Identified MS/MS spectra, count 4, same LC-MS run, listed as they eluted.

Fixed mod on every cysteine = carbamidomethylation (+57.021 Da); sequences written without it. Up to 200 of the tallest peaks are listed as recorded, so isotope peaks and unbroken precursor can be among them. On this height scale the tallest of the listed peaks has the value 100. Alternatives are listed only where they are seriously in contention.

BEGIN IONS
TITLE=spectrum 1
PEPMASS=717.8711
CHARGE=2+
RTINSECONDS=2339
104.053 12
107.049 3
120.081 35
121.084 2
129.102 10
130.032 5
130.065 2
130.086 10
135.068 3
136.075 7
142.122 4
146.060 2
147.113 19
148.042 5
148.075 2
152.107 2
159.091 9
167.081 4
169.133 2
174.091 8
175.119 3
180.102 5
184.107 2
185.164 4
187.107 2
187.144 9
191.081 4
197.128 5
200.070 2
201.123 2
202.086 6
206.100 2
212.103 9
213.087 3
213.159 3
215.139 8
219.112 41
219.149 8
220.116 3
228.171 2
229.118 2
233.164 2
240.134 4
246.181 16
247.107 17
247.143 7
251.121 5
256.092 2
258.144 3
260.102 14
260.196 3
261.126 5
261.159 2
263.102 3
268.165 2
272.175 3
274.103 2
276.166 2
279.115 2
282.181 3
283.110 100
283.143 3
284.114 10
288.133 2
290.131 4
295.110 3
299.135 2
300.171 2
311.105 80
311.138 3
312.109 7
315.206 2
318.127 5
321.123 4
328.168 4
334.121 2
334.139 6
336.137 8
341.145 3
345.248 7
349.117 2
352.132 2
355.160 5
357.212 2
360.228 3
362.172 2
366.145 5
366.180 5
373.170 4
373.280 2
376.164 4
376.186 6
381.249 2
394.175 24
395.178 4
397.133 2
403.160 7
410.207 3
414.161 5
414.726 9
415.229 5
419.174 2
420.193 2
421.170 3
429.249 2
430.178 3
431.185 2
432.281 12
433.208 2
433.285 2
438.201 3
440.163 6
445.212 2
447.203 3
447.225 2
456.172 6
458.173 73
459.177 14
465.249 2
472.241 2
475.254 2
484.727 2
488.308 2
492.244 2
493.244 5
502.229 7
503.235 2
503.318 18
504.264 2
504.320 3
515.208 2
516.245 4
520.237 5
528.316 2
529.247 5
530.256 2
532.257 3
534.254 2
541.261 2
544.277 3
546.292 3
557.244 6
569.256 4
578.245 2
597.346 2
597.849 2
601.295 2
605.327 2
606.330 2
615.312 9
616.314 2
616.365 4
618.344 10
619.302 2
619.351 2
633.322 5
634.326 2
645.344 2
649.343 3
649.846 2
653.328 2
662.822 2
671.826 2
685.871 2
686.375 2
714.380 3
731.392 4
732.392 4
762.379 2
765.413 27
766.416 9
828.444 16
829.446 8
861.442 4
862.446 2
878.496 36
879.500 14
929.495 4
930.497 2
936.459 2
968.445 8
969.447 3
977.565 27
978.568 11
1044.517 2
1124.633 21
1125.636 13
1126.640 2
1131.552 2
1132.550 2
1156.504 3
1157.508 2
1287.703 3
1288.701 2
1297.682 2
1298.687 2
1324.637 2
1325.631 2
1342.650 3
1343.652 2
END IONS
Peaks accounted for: 147.11 y1 +K, 246.18 y2 +V, 345.25 y3 +V, 432.28 y4 +S, 503.32 y5 +A, 618.34 y6 +D, 765.41 y7 +F, 878.50 y8 +I, 977.57 y9 +V, 1124.63 y10 +F, 1287.70 y11 +Y, 311.11 b2 +M[Oxidation]Y, 458.17 b3 +F, 557.24 b4 +V, 129.10 y1-H2O, 130.09 y1-NH3, 228.17 y2-H2O, 247.11 b2-CH4SO, 394.18 b3-CH4SO, 440.16 b3-H2O, 493.24 b4-CH4SO, 606.33 b5-CH4SO, 283.11 a2, 430.18 a3, 529.25 a4, 685.87 prec-CH4SO²⁺, 185.16 internal VI-CO, 187.11 internal SV, 213.16 internal VI, 219.15 internal FV-CO, 233.16 internal IF-CO, 240.13 internal ASV-H2O, 247.14 internal FV, 256.09 internal DAS-H2O, 258.14 internal ASV, 261.16 internal IF, 263.10 internal FD, 274.10 internal DAS, 283.14 internal YF-CO, 311.14 internal YF, 334.14 internal FDA, 357.21 internal ASVV, 360.23 internal FVI, 373.17 internal DASV, 376.19 internal IFD, 410.21 internal YFV, 421.17 internal FDAS, 447.23 internal IFDA, 475.25 internal VIFD, 104.05 M immonium, 120.08 F immonium, 136.08 Y immonium, 121.08 F immonium 13C, 284.11 a2 13C, 312.11 b2 13C, 395.18 b3-CH4SO 13C, 433.29 y4 13C, 459.18 b3 13C, 504.32 y5 13C, 619.35 y6 13C, 686.38 prec-CH4SO²⁺ 13C, 766.42 y7 13C, 879.50 y8 13C, 978.57 y9 13C, 1125.64 y10 13C, 1126.64 y10 13C2, 1288.70 y11 13C
Candidates, best first:
- M[Oxidation]YFVIFDASVVK 0.99
Probably mixed in: LTM[Oxidation]WIM[Oxidation]PNSDTPDQDLLK [z=3] - 215.14 b2, 260.20 y2, 362.17 b3, 373.28 y3, 488.31 y4, 616.37 y5, 731.39 y6, 828.44 y7, 929.50 y8, 1044.52 y9, 1131.55 y10, 1342.65 y12

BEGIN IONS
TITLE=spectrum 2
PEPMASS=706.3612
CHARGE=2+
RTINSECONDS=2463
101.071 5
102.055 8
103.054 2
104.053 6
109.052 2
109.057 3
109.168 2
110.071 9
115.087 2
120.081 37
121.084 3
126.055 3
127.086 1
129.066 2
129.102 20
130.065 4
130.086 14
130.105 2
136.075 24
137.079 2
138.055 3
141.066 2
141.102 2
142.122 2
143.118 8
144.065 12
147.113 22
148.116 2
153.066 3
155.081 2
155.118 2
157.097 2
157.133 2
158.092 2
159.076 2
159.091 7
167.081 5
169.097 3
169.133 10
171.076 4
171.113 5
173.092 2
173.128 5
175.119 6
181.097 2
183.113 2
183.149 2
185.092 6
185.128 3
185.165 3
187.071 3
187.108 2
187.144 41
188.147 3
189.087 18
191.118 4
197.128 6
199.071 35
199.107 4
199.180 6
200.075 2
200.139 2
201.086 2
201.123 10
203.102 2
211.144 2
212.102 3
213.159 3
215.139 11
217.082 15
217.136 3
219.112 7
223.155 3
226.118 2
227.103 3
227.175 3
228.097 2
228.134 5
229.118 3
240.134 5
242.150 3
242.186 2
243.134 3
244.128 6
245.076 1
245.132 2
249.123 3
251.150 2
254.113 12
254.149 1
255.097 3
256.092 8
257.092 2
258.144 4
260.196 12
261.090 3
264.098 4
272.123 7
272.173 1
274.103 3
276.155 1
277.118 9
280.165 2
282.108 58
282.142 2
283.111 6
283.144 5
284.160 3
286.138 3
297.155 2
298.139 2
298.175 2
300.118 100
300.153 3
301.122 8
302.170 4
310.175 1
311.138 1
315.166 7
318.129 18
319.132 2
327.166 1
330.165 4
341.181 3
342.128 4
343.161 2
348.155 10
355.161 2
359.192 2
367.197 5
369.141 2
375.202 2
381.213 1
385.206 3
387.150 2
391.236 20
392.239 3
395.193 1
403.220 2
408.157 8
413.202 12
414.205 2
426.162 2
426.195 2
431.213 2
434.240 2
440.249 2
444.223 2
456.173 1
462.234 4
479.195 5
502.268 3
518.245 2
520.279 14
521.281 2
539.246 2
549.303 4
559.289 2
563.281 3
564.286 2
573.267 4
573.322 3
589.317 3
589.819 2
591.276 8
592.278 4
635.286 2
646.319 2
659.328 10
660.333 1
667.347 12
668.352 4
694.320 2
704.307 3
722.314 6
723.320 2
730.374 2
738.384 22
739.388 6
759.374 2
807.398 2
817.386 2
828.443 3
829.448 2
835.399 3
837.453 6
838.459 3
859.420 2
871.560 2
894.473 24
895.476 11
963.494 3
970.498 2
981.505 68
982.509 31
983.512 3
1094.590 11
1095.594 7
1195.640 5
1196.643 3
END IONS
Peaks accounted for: 147.11 y1 +K, 260.20 y2 +L, 391.24 y3 +M, 520.28 y4 +E, 667.35 y5 +F, 738.38 y6 +A, 837.45 y7 +V, 894.47 y8 +G, 981.51 y9 +S, 1094.59 y10 +I, 1195.64 y11 +T, 217.08 b2 +DT, 318.13 b3 +T, 431.21 b4 +I, 518.25 b5 +S, 129.10 y1-H2O, 130.09 y1-NH3, 242.19 y2-H2O, 502.27 y4-H2O, 963.49 y9-H2O, 589.32 y11-H2O²⁺, 199.07 b2-H2O, 300.12 b3-H2O, 413.20 b4-H2O, 189.09 a2, 403.22 a4, 143.12 internal VA-CO, 157.10 internal GV, 171.11 internal VA, 173.13 internal IS-CO, 183.11 internal IS-H2O, 185.09 internal TT-H2O, 187.14 internal TI-CO, 191.12 internal AF-CO, 197.13 internal TI-H2O, 201.12 internal IS, 203.10 internal TT, 215.14 internal TI, 217.14 internal ML-CO, 219.11 internal AF, 226.12 internal SGV-H2O, 228.13 internal GVA, 240.13 internal ISG-H2O, 244.13 internal SGV, 245.13 internal ML, 249.12 internal FE-CO, 258.14 internal ISG, 261.09 internal EM, 277.12 internal FE, 284.16 internal TIS-H2O, 302.17 internal TIS, 315.17 internal SGVA, 348.16 internal AFE, 359.19 internal TISG, 375.20 internal GVAF, 408.16 internal FEM, 479.20 internal AFEM, 102.06 E immonium, 104.05 M immonium, 120.08 F immonium, 121.08 F immonium 13C, 130.11 y1-H2O 13C, 148.12 y1 13C, 188.15 internal TI-CO 13C, 200.08 b2-H2O 13C, 301.12 b3-H2O 13C, 319.13 b3 13C, 392.24 y3 13C, 414.21 b4-H2O 13C, 521.28 y4 13C, 589.82 y11-H2O²⁺ 13C, 668.35 y5 13C, 739.39 y6 13C, 838.46 y7 13C, 895.48 y8 13C, 982.51 y9 13C, 983.51 y9 13C2, 1095.59 y10 13C, 1196.64 y11 13C
Candidates, best first:
- DTTISGVAFEMLK 0.99

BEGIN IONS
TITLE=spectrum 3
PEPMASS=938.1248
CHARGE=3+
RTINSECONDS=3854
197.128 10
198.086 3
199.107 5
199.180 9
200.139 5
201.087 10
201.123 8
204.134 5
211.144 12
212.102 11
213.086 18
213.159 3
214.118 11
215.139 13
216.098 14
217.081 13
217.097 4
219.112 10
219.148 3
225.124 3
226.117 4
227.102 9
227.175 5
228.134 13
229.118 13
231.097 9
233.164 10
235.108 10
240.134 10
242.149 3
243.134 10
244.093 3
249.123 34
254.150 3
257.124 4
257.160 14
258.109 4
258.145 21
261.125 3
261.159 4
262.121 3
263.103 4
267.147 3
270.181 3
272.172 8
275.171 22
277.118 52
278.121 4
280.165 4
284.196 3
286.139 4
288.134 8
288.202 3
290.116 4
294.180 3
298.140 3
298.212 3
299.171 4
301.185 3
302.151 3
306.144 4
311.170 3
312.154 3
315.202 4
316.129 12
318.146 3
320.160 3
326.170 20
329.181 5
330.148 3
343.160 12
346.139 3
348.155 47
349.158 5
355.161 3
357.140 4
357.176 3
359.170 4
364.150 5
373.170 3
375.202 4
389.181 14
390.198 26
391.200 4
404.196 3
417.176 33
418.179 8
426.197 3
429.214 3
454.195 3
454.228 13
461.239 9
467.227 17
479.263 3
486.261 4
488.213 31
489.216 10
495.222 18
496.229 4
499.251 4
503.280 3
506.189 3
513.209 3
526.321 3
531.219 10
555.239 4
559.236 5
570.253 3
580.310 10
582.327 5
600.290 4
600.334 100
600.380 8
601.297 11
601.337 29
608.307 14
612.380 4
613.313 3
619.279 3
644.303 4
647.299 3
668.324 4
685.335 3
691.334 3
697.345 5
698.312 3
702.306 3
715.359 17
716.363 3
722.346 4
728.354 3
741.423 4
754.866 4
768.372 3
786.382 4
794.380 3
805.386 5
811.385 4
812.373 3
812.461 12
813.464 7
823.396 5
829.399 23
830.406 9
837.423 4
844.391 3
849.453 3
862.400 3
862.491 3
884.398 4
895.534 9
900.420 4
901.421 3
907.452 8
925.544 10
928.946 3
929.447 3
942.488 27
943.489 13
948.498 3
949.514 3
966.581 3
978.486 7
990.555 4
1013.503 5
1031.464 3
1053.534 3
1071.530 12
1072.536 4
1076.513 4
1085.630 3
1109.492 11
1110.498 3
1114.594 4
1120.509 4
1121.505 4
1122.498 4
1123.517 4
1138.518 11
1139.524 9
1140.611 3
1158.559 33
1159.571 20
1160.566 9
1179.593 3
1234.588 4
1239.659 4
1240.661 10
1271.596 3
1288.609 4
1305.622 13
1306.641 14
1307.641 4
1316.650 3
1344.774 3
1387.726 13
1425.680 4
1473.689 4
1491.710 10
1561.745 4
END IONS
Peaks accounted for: 275.17 y2 +QK, 390.20 y3 +D, 503.28 y4 +I, 600.33 y5 +P, 715.36 y6 +D, 829.40 y7 +N, 942.49 y8 +L, 1071.53 y9 +E, 1158.56 y10 +S, 1305.62 y11 +F, 1561.75 y14 +ANA, 277.12 b2 +FE, 348.16 b3 +A, 495.22 b4 +F, 608.31 b5 +I, 722.35 b6 +N, 823.40 b7 +T, 1138.52 b9 +WE, 257.16 y2-H2O, 258.15 y2-NH3, 373.17 y3-NH3, 582.33 y5-H2O, 697.35 y6-H2O, 811.39 y7-H2O, 812.37 y7-NH3, 1288.61 y11-NH3, 1473.69 y13-NH3, 330.15 b3-H2O, 805.39 b7-H2O, 1120.51 b9-H2O, 249.12 a2, 320.16 a3, 467.23 a4, 580.31 a5, 198.09 internal NT-H2O, 200.14 internal IN-CO, 201.09 internal EA, 201.12 internal ID-CO, 211.14 internal PI, 213.09 internal DP, 215.14 internal EI-CO, 216.10 internal NT, 217.08 internal SE, 217.10 internal FS-H2O, 219.11 internal AF, 225.12 internal EI-H2O, 228.13 internal IN, 229.12 internal ID, 233.16 internal FI-CO, 235.11 internal FS, 243.13 internal EI, 244.09 internal DQ, 257.12 internal ANA, 261.16 internal FI, 288.13 internal TW, 299.17 internal IAN, 306.14 internal AFS, 311.17 internal INT-H2O, 316.13 internal WE, 326.17 internal DPI, 329.18 internal INT, 343.16 internal LND, 346.14 internal FSE-H2O, 357.18 internal ELN, 364.15 internal FSE, 375.20 internal FIN, 417.18 internal TWE, 429.21 internal WEI, 454.23 internal PIDQ, 461.24 internal EAFI, 531.22 internal NTWE, 278.12 b2 13C, 349.16 b3 13C, 391.20 y3 13C, 418.18 internal TWE 13C, 496.23 b4 13C, 601.34 y5 13C, 716.36 y6 13C, 830.41 y7 13C, 943.49 y8 13C, 1072.54 y9 13C, 1121.51 b9-H2O 13C, 1139.52 b9 13C, 1159.57 y10 13C, 1160.57 y10 13C2
Candidates, best first:
- FEAFINTWEIANAFSELNDPIDQK 0.99

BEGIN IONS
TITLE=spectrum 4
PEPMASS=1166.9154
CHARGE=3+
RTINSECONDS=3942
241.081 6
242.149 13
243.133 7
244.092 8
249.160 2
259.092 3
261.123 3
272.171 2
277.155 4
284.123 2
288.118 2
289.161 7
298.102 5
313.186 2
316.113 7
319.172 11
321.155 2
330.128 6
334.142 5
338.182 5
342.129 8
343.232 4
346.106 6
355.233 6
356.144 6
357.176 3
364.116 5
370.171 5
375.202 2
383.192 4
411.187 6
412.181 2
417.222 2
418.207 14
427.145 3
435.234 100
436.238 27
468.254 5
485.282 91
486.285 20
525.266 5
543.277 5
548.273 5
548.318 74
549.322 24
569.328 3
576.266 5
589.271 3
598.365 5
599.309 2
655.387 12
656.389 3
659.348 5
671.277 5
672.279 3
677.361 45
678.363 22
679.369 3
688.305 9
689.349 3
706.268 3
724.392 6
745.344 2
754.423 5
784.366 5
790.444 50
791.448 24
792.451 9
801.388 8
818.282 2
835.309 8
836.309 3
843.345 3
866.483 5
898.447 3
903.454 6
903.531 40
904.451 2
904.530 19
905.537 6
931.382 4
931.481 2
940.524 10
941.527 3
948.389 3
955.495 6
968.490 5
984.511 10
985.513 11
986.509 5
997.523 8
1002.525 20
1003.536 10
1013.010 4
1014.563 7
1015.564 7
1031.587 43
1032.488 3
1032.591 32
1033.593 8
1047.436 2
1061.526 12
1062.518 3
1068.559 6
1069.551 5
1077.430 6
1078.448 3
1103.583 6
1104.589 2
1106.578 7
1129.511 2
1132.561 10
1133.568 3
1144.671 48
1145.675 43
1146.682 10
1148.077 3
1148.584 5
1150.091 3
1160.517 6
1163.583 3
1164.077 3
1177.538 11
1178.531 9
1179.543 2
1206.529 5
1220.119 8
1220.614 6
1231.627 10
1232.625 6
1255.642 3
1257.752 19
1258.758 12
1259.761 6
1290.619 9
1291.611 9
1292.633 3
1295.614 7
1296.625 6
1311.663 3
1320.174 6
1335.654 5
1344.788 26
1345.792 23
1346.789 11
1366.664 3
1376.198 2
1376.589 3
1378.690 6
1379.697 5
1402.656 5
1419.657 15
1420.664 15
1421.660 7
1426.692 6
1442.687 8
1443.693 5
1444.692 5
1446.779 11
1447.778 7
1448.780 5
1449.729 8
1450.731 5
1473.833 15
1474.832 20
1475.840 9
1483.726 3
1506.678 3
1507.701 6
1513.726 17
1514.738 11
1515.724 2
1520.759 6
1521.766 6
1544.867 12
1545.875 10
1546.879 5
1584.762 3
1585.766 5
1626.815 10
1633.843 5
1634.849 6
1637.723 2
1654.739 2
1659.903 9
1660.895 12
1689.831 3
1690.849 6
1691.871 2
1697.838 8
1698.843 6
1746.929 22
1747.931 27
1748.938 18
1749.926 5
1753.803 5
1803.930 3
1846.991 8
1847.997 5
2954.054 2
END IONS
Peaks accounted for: 338.18 y2 +YR, 435.23 y3 +P, 548.32 y4 +L, 677.36 y5 +E, 790.44 y6 +L, 903.53 y7 +L, 1031.59 y8 +Q, 1144.67 y9 +L, 1257.75 y10 +I, 1344.79 y11 +S, 1473.83 y12 +E, 1544.87 y13 +A, 1659.90 y14 +D, 1746.93 y15 +S, 343.23 b3 +ITK, 569.33 b5 +PE, 1177.54 b10, 589.27 b10²⁺, 1290.62 b11 +L, 1419.66 b12 +E, 321.16 y2-NH3, 417.22 y3-H2O, 418.21 y3-NH3, 659.35 y5-H2O, 1014.56 y8-NH3, 1160.52 b10-NH3, 745.34 b13-NH3²⁺, 242.15 internal LQ, 243.13 internal EL, 244.09 internal NE, 261.12 internal PY, 288.12 internal AES, 298.10 internal DAE-H2O, 316.11 internal DAE, 334.14 internal SM[Oxidation]V, 342.13 internal PED, 346.11 internal ESM[Oxidation]-H2O, 355.23 internal ILQ, 357.18 internal NEL, 364.12 internal ESM[Oxidation], 706.27 internal PEDSYN, 436.24 y3 13C, 549.32 y4 13C, 678.36 y5 13C, 679.37 y5 13C2, 791.45 y6 13C, 792.45 y6 13C2, 904.53 y7 13C, 905.54 y7 13C2, 1015.56 y8-NH3 13C, 1032.59 y8 13C, 1033.59 y8 13C2, 1145.68 y9 13C, 1146.68 y9 13C2, 1258.76 y10 13C, 1259.76 y10 13C2, 1291.61 b11 13C, 1345.79 y11 13C, 1346.79 y11 13C2, 1420.66 b12 13C, 1421.66 b12 13C2, 1474.83 y12 13C, 1475.84 y12 13C2, 1545.88 y13 13C, 1546.88 y13 13C2, 1660.90 y14 13C, 1747.93 y15 13C, 1748.94 y15 13C2
Candidates, best first:
- ITKPEDSYNELESM[Oxidation]VSDAESILQLLELPYR 0.99

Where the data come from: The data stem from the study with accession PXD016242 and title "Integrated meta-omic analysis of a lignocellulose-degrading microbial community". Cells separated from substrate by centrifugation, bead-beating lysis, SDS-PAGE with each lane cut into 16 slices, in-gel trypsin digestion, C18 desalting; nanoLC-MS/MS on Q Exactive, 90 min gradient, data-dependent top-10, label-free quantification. Recorded for this sample: organism: SEM1b microbial consortium (Ruminiclostridium thermocellum, Coprothermobacter proteolyticus, Methanothermobacter thermautotrophicus and others); material: cells from culture; medium: spruce cellulose medium; time: 18 h. Proteins were subjected to digestion with trypsin. Note that the data were acquired on Q Exactive with HCD fragmentation.